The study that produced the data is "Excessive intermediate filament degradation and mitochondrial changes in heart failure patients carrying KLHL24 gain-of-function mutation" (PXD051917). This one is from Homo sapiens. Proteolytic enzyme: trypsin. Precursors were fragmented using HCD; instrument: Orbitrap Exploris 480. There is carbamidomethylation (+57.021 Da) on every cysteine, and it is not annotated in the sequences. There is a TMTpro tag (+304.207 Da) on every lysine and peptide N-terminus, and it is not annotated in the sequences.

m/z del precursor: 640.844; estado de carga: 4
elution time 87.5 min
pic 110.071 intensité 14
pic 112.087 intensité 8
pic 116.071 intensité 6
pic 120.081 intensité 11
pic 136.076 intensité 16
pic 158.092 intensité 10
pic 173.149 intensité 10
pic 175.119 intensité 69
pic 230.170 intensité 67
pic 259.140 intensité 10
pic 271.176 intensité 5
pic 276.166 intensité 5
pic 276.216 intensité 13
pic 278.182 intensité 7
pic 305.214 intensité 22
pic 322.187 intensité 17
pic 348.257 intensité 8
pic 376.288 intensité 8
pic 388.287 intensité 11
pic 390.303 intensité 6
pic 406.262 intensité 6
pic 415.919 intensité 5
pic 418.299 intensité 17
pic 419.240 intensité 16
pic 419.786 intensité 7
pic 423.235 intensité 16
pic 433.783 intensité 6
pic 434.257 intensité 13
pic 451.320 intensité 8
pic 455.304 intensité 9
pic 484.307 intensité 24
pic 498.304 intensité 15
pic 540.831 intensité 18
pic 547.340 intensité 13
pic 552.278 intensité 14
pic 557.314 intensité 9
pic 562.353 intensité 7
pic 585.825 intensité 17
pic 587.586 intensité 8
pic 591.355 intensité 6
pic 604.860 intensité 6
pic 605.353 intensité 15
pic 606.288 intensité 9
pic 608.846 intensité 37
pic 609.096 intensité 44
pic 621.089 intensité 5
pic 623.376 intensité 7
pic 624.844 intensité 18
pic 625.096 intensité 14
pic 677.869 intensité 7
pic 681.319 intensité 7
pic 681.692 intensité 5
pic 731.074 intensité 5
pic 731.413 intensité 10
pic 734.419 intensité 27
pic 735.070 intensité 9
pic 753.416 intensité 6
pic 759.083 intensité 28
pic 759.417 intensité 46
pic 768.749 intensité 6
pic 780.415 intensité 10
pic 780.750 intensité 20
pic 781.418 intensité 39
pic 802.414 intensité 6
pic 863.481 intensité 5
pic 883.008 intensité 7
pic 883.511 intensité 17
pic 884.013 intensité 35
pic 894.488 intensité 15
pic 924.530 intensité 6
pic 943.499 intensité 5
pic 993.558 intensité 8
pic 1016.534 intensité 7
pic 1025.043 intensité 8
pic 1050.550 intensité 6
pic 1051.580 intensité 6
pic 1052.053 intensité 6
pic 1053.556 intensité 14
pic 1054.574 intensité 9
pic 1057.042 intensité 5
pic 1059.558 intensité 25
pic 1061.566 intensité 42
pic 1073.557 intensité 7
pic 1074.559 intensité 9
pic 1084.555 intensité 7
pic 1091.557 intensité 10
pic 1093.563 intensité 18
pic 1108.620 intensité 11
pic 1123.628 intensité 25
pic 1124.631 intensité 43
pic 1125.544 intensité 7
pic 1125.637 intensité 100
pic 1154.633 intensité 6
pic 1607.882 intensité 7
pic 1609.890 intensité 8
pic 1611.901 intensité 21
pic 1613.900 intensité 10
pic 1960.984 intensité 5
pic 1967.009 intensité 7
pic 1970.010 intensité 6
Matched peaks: y1 = 175.119 | y2 = 276.166 | y3 = 423.235 | y4 = 552.278 | y5 = 681.319 | y6++ = 557.314 | b1 = 434.257 | b2++ = 433.783 | b3++ = 498.304 | y1-NH3 = 158.092 | y2-NH3 = 259.140 | b4-H2O = 1124.631 | a1 = 406.262 | p-CH4SO++++ = 624.844 | imm. R-NH3 = 112.087 | imm. F = 120.081 | intact tag = 305.214 | p-CH4SO++++ M+1 = 625.096
Match: EKEM(ox)ASM(ox)KEEFTR
Confidence: secure, 99%
Mods: oxidation on M4 and oxidation on M7
Elemental formula: C91[13C]21H185N21[15N]6O35S2
Monoisotopic mass: 2559.3494 Da
Explained intensity: 20%
Bonds covered: 9 of 12
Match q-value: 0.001
Protein match: Myosin-7 (MYH7, P12883)
Taxon: Homo sapiens
Residues the ladder does not order: M4-M7